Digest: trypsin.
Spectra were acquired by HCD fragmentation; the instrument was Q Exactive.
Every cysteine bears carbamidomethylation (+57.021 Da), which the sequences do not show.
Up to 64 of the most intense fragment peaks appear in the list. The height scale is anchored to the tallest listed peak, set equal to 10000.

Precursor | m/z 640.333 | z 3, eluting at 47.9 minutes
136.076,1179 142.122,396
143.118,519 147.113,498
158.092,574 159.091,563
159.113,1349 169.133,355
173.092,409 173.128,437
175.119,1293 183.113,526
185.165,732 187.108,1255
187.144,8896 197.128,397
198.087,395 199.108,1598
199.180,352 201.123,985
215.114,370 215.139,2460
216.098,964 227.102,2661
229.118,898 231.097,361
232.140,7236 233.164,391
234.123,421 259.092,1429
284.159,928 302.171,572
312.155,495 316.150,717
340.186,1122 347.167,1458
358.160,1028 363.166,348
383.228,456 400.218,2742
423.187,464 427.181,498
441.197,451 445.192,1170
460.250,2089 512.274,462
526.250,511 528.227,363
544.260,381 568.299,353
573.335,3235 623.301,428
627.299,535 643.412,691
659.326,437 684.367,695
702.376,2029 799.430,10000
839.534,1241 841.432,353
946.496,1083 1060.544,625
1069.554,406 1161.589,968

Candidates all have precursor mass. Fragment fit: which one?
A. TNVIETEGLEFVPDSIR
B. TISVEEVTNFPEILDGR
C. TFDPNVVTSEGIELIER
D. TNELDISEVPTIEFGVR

TISVEEVTNFPEILDGR, option B. Matched b and y fragment ions: 2 for A, 14 for B, 1 for C and 2 for D.

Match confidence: very high, 99%
What each peak is:
| m/z | ion |
|---|---|
| 158.092 | y1-NH3 |
| 159.113 | int SV-CO |
| 173.128 | int IS-CO |
| 175.119 | y1 |
| 183.113 | int IS-H2O |
| 187.108 | int SV |
| 187.144 | a2 |
| 197.128 | b2-H2O |
| 198.087 | int TN-H2O |
| 199.108 | int PE-CO |
| 201.123 | int IS |
| 215.114 | y2-NH3 |
| 215.139 | b2 |
| 216.098 | int TN |
| 227.102 | int PE |
| 229.118 | int VE |
| 231.097 | int EE-CO |
| 232.140 | y2 |
| 259.092 | int EE |
| 284.159 | b3-H2O |
| 302.171 | b3 |
| 316.150 | int SVE |
| 340.186 | int PEI |
| 347.167 | y3 |
| 358.160 | int VEE |
| 363.166 | int TNF |
| 383.228 | b4-H2O |
| 400.218 | y7++ |
| 445.192 | int SVEE |
| 460.250 | y4 |
| 512.274 | b5-H2O |
| 568.299 | int PEILD |
| 573.335 | y5 |
| 659.326 | b6 |
| 684.367 | y6-H2O |
| 702.376 | y6 |
| 799.430 | y7 |
| 841.432 | b8-H2O |
| 946.496 | y8 |
| 1060.544 | y9 |
| 1161.589 | y10 |